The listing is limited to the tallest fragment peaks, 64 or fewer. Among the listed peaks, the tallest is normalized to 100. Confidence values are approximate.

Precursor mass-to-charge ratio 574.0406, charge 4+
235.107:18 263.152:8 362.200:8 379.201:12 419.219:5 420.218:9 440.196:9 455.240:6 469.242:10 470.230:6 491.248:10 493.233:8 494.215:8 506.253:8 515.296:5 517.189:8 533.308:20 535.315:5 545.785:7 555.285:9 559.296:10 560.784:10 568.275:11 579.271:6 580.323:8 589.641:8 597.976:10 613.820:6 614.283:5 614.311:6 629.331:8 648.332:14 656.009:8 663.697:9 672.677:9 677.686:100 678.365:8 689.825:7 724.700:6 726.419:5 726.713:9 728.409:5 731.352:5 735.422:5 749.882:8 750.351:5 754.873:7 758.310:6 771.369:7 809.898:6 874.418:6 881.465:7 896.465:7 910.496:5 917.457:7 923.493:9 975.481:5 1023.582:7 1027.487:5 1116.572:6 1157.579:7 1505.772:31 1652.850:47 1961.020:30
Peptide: DFAGIHFTGSTHVFKDIWSK
Confidence in the match: 90%
Other possibilities: none close
Chemical formula: C108H153N27O29 | Theoretical neutral mass: 2292.1328 Da | Precursor mass error: +0.2 ppm | Matched intensity: 42% | Cleavages seen: 9 of 19 | Protein: L-glutamate gamma-semialdehyde dehydrogenase (SAMN05444388_101152, A0A1M5FX64) | Species: Flavobacterium johnsoniae | Precursor neutral mass: 2292.133 Da | Residues the ladder does not order: A3-H6, T8-T11, H12-V13, F14-K15, W18-K20
Fragment annotation:
a2+	235.11
y3+	420.22
int. GIHF	455.24
y4-H2O+	515.30
y4+	533.31
y9++	580.32
y5+	648.33
y18+++	677.69
y19+++	726.71
b14-H2O++	750.35
y7+	923.49
y13+	1505.77
y14+	1652.85

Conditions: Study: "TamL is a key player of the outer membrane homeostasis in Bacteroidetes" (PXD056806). The biological source of the sample is Flavobacterium johnsoniae. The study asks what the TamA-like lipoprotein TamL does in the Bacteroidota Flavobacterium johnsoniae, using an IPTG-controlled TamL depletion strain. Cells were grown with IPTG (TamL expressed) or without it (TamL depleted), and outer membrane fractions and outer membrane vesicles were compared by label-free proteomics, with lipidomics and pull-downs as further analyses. Outer membrane or OMV proteins digested by FASP with trypsin; nanoLC (C18 Aurora 25 cm, 60 min gradient) on timsTOF Pro with DDA-PASEF. Protease used: trypsin. Measurements were performed with timsTOF Pro as the instrument.